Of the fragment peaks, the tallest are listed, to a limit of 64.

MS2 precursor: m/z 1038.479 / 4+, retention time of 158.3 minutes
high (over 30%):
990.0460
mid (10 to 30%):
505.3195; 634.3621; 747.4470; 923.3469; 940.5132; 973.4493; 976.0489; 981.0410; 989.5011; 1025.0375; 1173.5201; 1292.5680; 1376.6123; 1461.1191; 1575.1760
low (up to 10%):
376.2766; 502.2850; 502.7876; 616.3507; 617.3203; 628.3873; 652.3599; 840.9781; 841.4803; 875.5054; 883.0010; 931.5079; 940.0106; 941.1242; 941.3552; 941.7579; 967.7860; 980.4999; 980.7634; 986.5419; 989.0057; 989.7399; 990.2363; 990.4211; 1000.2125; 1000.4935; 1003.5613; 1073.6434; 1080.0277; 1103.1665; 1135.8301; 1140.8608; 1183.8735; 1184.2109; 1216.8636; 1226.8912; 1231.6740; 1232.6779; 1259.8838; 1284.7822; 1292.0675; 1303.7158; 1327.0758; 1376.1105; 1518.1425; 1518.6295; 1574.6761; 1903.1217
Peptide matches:
- (tmt)-K(tmt)PLSIEESFENS(ph)EES(ph)EES(ph)VADIQQLEEK(tmt)	very low, 30%
- (tmt)-K(tmt)PLSIEES(ph)FENS(ph)EESEES(ph)VADIQQLEEK(tmt)	very low, 20%
- (tmt)-K(tmt)PLSIEES(ph)FENSEES(ph)EES(ph)VADIQQLEEK(tmt)	very low, 15%
- (tmt)-K(tmt)PLSIEES(ph)FENS(ph)EES(ph)EESVADIQQLEEK(tmt)	very low, 10%
Precursor neutral mass: 4149.887 Da
Fragment assignments under the best match: 376.2766 = y1+, 505.3195 = y2+, 634.3621 = y3+, 747.4470 = y4+, 875.5054 = y5+, 1003.5613 = y6+, 502.2850 = y6++, 1231.6740 = y8+, 628.3873 = b7++, 1292.0675 = b17++, 1518.1425 = b21++, 1574.6761 = b22++, 616.3507 = y3-H2O+, 986.5419 = y6-NH3+, 1376.1105 = b19-H3PO4++, 502.7876 = y6++ isotope, 1232.6779 = y8+ isotope, 1376.6123 = b19-H3PO4++ isotope, 1575.1760 = b22++ isotope

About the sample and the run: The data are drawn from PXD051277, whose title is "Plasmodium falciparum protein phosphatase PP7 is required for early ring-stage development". This one is from Plasmodium falciparum 3D7. The study examines the role of the calcium-dependent phosphatase PP7 in asexual blood-stage Plasmodium falciparum using a rapamycin-inducible DiCre gene disruption line. Schizonts from vehicle (DMSO) and rapamycin-treated PP7-HA:loxP parasites (five replicates each) were pooled into one TMT10plex set for phosphoproteomics, so each run mixes both conditions. Sample details: strain: 3D7 DiCre PP7-HA:loxP; material: schizonts (saponin-lysed parasite pellet); medium: RPMI 1640 with Albumax II in human erythrocytes; extract: SMOAC phosphopeptide enrichment, basic reversed-phase fractionation; tmt channels: vehicle (DMSO) vs rapamycin-induced PP7 disruption, 5 each; fraction: fraction 4. Digestion of the proteins employed trypsin. These are CID spectra acquired on Orbitrap Eclipse.